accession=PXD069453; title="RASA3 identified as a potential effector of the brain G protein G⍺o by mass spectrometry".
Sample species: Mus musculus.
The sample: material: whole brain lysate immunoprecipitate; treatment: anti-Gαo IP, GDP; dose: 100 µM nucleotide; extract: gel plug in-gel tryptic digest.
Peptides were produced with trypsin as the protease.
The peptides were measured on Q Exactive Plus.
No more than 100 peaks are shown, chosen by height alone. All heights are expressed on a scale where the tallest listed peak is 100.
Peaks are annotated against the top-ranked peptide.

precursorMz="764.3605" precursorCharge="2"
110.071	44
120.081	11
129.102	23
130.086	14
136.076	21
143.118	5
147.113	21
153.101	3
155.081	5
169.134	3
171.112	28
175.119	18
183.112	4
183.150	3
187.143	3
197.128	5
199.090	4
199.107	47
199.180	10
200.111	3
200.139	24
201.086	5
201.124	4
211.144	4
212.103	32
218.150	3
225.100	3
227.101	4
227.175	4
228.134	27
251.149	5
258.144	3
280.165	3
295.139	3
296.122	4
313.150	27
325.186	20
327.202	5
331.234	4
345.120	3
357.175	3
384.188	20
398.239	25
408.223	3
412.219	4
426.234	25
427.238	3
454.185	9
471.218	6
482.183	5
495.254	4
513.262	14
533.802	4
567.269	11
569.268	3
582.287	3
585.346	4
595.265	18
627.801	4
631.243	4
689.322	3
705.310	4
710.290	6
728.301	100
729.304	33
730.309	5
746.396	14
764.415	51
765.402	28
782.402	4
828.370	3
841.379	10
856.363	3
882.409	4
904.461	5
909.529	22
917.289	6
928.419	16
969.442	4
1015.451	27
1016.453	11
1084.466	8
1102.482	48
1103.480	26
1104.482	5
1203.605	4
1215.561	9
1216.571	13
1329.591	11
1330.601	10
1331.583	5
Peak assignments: y(3) +HLD (384.188) | y(4) +S (471.218) | y(5) +C[Carbamidomethyl] (631.243) | y(6) +P (728.301) | y(7) +L (841.379) | y(8) +S (928.419) | y(9) +S (1015.451) | y(10) +S (1102.482) | y(11) +L (1215.561) | y(12) +N (1329.591) | b(2) +TP (199.107) | b(3) +N (313.150) | b(4) +L (426.234) | b(5) +S (513.262) | y(6)-H2O (710.290) | y(10)-H2O (1084.466) | y(13)-NH3(2+) (705.310) | b(3)-H2O (295.139) | b(3)-NH3 (296.122) | b(4)-H2O (408.223) | b(5)-H2O (495.254) | b(6)-H2O (582.287) | b(8)-H2O (782.402) | b(13)-NH3(2+) (689.322) | a(2) (171.112) | a(4) (398.239) | internal LS-H2O (183.112) | internal LP-CO (183.150) | internal NL-CO (200.139) | internal LS (201.124) | internal LP (211.144) | internal PN (212.103) | internal NL (228.134) | internal HL (251.149) | internal PNL (325.186) | internal PC[Carbamidomethyl]S (345.120) | internal PNLS (412.219) | internal PC[Carbamidomethyl]SH (482.183) | internal PC[Carbamidomethyl]SHL (595.265) | immonium H (110.071) | b(2) iso1 (200.111) | b(4) iso1 (427.238) | y(6) iso1 (729.304) | y(6) iso2 (730.309) | y(9) iso1 (1016.453) | y(10) iso1 (1103.480) | y(10) iso2 (1104.482) | y(11) iso1 (1216.571) | y(12) iso1 (1330.601)
Top candidate: TPNLSSSLPC[Carbamidomethyl]SHLD - 99%
PTMs: carbamidomethylation on C10
Share of listed intensity explained: 68%
From protein: Drebrin (Dbn1, Q9QXS6)
Taxon: Mus musculus
Observed mass: 1526.706 Da